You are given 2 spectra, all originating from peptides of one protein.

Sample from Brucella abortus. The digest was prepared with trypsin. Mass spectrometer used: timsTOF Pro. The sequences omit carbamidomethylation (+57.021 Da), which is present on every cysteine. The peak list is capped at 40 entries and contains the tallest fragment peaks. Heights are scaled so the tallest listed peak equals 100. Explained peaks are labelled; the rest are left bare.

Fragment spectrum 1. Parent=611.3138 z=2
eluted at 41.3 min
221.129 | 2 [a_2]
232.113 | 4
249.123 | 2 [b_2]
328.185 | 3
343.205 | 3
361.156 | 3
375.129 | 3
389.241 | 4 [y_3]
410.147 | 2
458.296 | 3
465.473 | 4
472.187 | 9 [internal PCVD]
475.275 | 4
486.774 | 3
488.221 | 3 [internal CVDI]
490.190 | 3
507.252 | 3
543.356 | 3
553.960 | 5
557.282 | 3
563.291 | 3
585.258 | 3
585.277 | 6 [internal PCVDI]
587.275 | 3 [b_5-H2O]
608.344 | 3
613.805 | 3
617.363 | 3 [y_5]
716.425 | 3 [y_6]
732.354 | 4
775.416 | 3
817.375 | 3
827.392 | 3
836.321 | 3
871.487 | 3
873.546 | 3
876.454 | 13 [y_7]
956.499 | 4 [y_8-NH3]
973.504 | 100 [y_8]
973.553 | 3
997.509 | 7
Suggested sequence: TFPCVDILEK
Estimated confidence: 99%

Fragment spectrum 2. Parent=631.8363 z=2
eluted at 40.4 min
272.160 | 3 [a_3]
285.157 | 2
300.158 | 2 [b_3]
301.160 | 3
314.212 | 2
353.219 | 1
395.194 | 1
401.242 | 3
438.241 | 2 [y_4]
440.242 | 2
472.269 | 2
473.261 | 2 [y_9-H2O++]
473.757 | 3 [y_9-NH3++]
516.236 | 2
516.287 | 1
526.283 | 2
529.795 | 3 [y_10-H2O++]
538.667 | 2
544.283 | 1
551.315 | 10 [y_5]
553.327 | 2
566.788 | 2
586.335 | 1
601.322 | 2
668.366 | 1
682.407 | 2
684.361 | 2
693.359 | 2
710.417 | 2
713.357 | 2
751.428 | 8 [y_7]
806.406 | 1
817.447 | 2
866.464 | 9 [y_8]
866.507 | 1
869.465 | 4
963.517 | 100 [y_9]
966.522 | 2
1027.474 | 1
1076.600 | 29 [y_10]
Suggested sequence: ADLPDSLLAGYK
Estimated confidence: 99%

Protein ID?
Carbonic anhydrase (BAB1_1837, Q2YLK1).

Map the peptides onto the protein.
ADLPDSLLAGYK (2-13), TFPCVDILEK (172-181).

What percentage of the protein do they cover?
22 of its 214 residues (10%).